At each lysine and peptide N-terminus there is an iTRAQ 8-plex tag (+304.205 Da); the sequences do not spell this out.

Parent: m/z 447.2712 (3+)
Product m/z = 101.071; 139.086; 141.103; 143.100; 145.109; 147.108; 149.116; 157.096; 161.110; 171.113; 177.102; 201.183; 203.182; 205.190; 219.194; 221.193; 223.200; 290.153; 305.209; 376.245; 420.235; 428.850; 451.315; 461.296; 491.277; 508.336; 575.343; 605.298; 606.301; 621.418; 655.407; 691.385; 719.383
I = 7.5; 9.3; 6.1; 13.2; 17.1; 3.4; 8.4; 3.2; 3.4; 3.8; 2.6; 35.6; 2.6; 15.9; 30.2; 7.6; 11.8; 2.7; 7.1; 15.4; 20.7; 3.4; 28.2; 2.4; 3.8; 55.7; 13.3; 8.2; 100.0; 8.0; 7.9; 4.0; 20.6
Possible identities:
1. DADILGK 0.99
Modified residues: only the fixed ones; Formula: C45[13C]14H102N14[15N]2O18; Calculated mass: 1338.7968 Da; Precursor error: -3.8 ppm; Explained intensity: 52%; Cleavages seen: 6 of 6; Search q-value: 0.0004; From protein: 10 kDa heat shock protein, mitochondrial (A0A3Q1GLG1); Residues: 109-115
Fragment matches:
- internal LG, 171.113
- tag ion, 305.209
- b1, 420.235
- y1, 451.315
- b2, 491.277
- y2, 508.336
- b3, 606.301
- y3, 621.418
- a4, 691.385
- b4, 719.383

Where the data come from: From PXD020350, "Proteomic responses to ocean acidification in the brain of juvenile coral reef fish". The sample was sourced from Acanthochromis polyacanthus. The study examines how elevated CO2 (short-term, long-term developmental and inter-generational exposure) affects the brain proteome of 5-week-old juvenile spiny damselfish whose parents were either behaviourally sensitive or tolerant to elevated CO2. Pools of three brains per treatment and parental phenotype were labelled with iTRAQ 8-plex, giving two experiments (two family lines) each mixing four CO2 treatments for two parental phenotypes. Sample conditions: material: whole brain; time: juvenile, 5 weeks old; extract: protein, tryptic peptides, SCX fractionated; mixed channels: control and elevated CO2 (short-term, long-term, inter-generational) for sensitive and tolerant parental phenotypes. The protease used was trypsin. For these measurements the instrument was Q Exactive HF.